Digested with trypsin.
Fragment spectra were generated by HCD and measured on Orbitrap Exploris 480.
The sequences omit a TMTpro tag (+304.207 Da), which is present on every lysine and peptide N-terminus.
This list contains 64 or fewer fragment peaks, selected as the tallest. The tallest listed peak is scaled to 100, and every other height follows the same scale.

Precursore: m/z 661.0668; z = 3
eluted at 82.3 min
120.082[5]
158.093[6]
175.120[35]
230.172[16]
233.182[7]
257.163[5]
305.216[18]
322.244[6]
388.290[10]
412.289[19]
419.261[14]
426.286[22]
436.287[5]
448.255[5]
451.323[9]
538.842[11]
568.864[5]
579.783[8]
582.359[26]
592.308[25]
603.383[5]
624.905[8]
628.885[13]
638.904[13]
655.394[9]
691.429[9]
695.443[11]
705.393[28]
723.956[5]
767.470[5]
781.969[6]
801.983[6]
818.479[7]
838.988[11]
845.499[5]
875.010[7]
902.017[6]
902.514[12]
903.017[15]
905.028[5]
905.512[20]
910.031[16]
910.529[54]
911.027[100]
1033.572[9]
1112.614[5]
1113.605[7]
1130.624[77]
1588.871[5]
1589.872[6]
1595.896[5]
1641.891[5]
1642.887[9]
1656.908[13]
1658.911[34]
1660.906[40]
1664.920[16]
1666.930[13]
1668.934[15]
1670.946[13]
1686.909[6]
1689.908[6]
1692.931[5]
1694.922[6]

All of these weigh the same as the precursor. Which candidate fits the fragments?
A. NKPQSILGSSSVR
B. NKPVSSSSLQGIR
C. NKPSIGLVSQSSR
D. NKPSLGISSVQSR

The answer is NKPQSILGSSSVR, option A. A count of matched b and y ions gives 17 for A, 6 for B, 7 for C and 7 for D.

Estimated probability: 99%
Assigned peaks: {"158.09": "y1-NH3", "175.12": "y1", "257.16": "y2-NH3", "305.22": "whole tag", "419.26": "b1", "426.29": "b2++", "448.26": "y4", "538.84": "b4++", "582.36": "b5++", "592.31": "y6", "638.90": "b6++", "655.39": "prec-NH3+++", "695.44": "b7++", "705.39": "y7", "723.96": "b8++", "767.47": "b9++", "781.97": "y12++", "801.98": "b10-H2O++", "818.48": "y8", "845.50": "b11-H2O++", "905.51": "y9", "1033.57": "y10", "1112.61": "y11-H2O", "1113.61": "y11-NH3", "1130.62": "y11"}